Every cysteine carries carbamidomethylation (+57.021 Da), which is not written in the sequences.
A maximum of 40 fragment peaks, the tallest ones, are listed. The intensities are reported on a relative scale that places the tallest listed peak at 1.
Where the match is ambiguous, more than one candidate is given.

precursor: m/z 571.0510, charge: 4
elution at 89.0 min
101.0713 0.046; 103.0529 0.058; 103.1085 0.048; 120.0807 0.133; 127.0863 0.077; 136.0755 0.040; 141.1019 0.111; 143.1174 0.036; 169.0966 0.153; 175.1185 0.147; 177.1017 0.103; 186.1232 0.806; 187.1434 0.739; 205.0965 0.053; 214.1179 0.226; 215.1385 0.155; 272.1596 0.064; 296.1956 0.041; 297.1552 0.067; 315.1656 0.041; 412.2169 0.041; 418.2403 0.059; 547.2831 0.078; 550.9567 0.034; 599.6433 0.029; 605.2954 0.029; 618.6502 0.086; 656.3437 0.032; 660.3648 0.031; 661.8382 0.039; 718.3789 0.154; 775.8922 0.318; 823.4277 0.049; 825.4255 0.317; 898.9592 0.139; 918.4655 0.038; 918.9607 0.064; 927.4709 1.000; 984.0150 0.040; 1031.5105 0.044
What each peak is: 927.4709 y15^2, 186.1232 a2, 187.1434 int. TL-CO, 775.8922 y12^2, 825.4255 y13^2, 214.1179 b2, 215.1385 int. TL, 718.3789 y11^2, 175.1185 y1, 898.9592 y14^2, 120.0807 F immonium, 177.1017 int. GF-CO, 618.6502 y15^3, 547.2831 y4, 297.1552 b3-H2O, 918.9607 y15-NH3^2, 272.1596 int. TLG, 418.2403 y3, 205.0965 int. GF, 823.4277 y6, 412.2169 y6^2, 315.1656 b3, 984.0150 y16^2, 136.0755 Y immonium, 661.8382 y10^2, 918.4655 y15-H2O^2, 656.3437 y16^3, 660.3648 y5, 605.2954 y9^2, 599.6433 y14^3
Interpretation: NVTLGFVDLLRDDYIEKDR (almost certain)
Mods: none | Formula: C101H161N27O33 | Calculated mass: 2280.1750 Da | Precursor mass error: -0.1 ppm | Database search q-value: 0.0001 | Observed mass: 2280.175 Da | Stretches of unproven order: N1-V2, R11-D13, K17-D18

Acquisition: Sample species: Marchantia polymorpha. The sample: run type: fraction series; material: thallus with rhizoids; pooled conditions: Tak-1, Tak-2, Mpfer-1, Mpmri-1; extract: strong cation exchange fractionation; fraction: SCX fraction 7. Enzyme: trypsin. Note that the data were acquired on Q Exactive Plus with HCD fragmentation.